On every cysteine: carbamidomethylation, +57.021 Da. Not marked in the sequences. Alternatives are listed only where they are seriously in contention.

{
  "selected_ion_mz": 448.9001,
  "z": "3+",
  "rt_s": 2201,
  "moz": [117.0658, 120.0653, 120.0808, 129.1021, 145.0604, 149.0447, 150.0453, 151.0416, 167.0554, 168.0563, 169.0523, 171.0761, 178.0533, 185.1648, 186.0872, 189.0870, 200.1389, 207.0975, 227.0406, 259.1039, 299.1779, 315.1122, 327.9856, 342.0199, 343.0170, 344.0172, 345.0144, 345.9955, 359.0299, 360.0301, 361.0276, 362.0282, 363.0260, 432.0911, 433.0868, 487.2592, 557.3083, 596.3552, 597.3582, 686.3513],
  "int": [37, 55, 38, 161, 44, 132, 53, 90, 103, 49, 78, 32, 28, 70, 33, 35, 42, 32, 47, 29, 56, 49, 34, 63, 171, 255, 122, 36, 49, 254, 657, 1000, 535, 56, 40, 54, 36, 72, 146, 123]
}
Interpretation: SGNIADRIEQNK [90%]
Calculated mass: 1343.6793 Da
Mass error: -0.6 ppm
Residues whose order the peaks leave open: S1-G2, A5-K12
What each peak is: y_8++ at 487.2592, b_2 at 145.0604, b_3 at 259.1039, y_1-H2O at 129.1021, a_2 at 117.0658

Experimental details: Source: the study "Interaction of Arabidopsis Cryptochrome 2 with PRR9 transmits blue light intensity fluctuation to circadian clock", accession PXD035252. Derived from Arabidopsis thaliana. The study asks how blue light intensity reaches the Arabidopsis circadian clock, showing that CRY2 binds the clock protein PRR9 and limits its phosphorylation. Immunoprecipitation-mass spectrometry of PRR9-GFP from blue-light-exposed transgenic seedlings, in biological replicates, was used to map in vivo PRR9 phosphorylation sites. Digestion was done with trypsin. The peptide ions were fragmented by HCD; the mass spectrometer was Orbitrap Fusion Lumos.